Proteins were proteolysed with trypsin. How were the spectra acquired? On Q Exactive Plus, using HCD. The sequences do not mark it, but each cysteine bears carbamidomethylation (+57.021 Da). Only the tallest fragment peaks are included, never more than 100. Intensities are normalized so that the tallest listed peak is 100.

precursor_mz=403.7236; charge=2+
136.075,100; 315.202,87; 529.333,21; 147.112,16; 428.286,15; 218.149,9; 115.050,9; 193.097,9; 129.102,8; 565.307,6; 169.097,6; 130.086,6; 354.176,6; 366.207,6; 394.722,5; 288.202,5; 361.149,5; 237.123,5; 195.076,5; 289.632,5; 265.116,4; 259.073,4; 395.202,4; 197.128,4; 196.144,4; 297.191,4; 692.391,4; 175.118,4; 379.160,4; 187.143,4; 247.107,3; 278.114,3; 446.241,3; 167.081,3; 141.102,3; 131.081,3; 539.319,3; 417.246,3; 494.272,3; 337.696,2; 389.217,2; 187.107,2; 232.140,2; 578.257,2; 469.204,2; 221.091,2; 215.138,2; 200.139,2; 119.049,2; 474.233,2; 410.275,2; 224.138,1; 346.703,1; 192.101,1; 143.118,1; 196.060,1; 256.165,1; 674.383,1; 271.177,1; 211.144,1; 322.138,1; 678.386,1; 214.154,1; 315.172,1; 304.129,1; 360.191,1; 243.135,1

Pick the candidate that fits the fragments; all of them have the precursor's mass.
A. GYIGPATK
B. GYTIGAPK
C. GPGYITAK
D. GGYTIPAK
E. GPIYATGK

GGYTIPAK, candidate D.

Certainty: confident
Ion assignments: 115.050 (b2), 129.102 (y1-H2O), 130.086 (y1-NH3), 136.075 (immonium Y), 141.102 (internal PA-CO), 147.112 (y1), 169.097 (internal PA), 187.143 (internal TI-CO), 193.097 (internal GY-CO), 197.128 (internal TI-H2O), 200.139 (y2-H2O), 211.144 (internal IP), 215.138 (internal TI), 218.149 (y2), 221.091 (internal GY), 237.123 (internal YT-CO), 247.107 (internal YT-H2O), 256.165 (y5-H2O++), 265.116 (internal YT), 278.114 (b3), 297.191 (y3-H2O), 304.129 (internal GYT-H2O), 315.202 (y3), 322.138 (internal GYT), 337.696 (y6-H2O++), 346.703 (y6++), 361.149 (b4-H2O), 366.207 (y7-H2O++), 379.160 (b4), 394.722 (precursor-H2O++), 410.275 (y4-H2O), 428.286 (y4), 474.233 (b5-H2O), 529.333 (y5), 674.383 (y6-H2O), 692.391 (y6)